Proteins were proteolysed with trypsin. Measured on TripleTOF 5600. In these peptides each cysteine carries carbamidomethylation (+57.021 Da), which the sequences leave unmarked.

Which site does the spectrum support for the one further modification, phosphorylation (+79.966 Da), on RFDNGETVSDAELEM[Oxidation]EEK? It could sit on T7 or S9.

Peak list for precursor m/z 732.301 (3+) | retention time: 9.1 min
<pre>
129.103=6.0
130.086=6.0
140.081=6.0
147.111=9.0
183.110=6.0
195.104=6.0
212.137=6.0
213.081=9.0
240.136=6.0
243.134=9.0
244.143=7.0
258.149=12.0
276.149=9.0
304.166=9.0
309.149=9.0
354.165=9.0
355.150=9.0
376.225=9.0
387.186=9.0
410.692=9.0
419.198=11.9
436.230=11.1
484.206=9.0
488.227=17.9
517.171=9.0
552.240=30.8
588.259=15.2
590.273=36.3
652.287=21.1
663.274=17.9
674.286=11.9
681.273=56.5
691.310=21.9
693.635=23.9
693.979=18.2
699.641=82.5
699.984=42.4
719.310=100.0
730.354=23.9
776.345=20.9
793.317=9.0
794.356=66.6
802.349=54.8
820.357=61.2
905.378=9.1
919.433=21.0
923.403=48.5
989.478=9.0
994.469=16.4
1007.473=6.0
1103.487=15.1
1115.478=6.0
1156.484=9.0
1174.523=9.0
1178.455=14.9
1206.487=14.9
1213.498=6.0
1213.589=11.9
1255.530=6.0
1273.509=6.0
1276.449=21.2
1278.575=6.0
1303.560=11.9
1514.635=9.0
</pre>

A fit to b7 at 820.357, b8 at 919.433 and y10 at 1276.449 is obtained with S9 and not with T7. With the modification at S9, the peptide reads RFDNGETVS[Phospho]DAELEM[Oxidation]EEK.

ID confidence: 0.99
Interpreted peaks: 129.103 (y1-H2O), 130.086 (y1-NH3), 147.111 (y1), 243.134 (int. EL), 258.149 (y2-H2O), 387.186 (y3-H2O), 419.198 (b3), 552.240 (y4), 590.273 (b5), 652.287 (b12-H3PO4²⁺), 663.274 (y5-H2O), 681.273 (y5), 691.310 (a6), 699.641 (p-H3PO4³⁺), 719.310 (b6), 776.345 (y6-H2O), 794.356 (y6), 802.349 (b7-H2O), 820.357 (b7), 905.378 (y7-H2O), 919.433 (b8), 923.403 (y7), 1103.487 (b10-H3PO4), 1174.523 (b11-H3PO4), 1276.449 (y10), 1303.560 (b12-H3PO4), 1514.635 (b13)